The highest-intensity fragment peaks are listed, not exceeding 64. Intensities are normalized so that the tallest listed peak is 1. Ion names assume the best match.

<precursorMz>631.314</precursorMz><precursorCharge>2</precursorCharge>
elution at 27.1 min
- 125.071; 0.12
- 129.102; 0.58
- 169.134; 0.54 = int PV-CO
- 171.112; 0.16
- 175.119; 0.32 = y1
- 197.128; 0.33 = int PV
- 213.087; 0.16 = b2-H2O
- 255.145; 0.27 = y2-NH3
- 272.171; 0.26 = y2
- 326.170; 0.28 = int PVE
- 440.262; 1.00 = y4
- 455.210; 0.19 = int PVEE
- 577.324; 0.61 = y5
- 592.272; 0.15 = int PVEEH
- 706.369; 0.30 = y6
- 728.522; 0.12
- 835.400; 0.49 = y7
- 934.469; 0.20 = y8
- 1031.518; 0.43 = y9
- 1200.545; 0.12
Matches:
* [+42.0106]-STPVEEHPAPR (99%)
Modifications: acetylation on the N-terminus
Elemental formula: C54H84N16O19
Share of listed intensity explained: 83%
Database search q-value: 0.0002
Observed mass: 1260.613 Da

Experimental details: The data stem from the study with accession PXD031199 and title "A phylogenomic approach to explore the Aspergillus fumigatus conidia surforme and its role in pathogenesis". The sample: material: conidial surface peptides (trypsin shaving); medium: potato dextrose agar. Digestion protease: trypsin. Instrument of acquisition: Q Exactive HF.